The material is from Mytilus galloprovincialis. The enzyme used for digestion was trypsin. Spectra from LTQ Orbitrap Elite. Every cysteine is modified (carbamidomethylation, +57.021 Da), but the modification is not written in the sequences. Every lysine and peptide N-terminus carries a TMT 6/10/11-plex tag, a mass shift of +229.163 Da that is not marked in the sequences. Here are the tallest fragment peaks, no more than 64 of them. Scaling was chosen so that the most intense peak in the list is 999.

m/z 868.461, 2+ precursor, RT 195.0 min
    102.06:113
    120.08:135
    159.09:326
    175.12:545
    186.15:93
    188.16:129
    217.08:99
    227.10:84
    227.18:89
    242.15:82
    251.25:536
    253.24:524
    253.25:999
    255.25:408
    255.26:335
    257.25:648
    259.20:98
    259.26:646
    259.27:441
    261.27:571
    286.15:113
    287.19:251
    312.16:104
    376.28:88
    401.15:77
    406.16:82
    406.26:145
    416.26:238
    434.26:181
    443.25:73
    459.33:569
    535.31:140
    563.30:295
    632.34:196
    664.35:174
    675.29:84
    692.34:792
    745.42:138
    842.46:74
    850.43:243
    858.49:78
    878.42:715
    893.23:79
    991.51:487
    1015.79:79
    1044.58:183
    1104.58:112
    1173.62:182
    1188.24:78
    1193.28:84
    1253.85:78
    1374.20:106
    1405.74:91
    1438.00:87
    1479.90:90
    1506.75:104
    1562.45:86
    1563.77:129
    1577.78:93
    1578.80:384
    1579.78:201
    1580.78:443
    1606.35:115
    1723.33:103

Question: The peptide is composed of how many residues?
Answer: Peptide length = 12 residues.

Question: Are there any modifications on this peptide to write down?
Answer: No, none.

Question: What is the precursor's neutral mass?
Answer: 1734.907 Da, found by subtracting 1.00728 from the m/z and multiplying the difference by 2.

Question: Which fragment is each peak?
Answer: {"Imm-E": 102.06, "Imm-F": 120.08, "Imm-W": 159.09, "y1": 175.12, "a1": 259.20, "y2-NH3": 286.15, "b1": 287.19, "internal-FEE": 406.16, "a2": 406.26, "y3": 416.26, "b2": 434.26, "internal-LLSE": 443.25, "a3": 535.31, "b3": 563.30, "y5": 632.34, "a4": 664.35, "b4": 692.34, "y6": 745.42, "a5": 850.43, "y7": 858.49, "b5": 878.42, "b6": 991.51, "y8": 1044.58, "b7": 1104.58, "y9": 1173.62}

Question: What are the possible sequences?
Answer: GFEEWLLSELQR
Estimated confidence: 99%

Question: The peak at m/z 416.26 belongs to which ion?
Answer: m/z 416.26 is y3: the last 3 residues (LQR), charge 1+.

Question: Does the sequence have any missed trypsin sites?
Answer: Count: 0.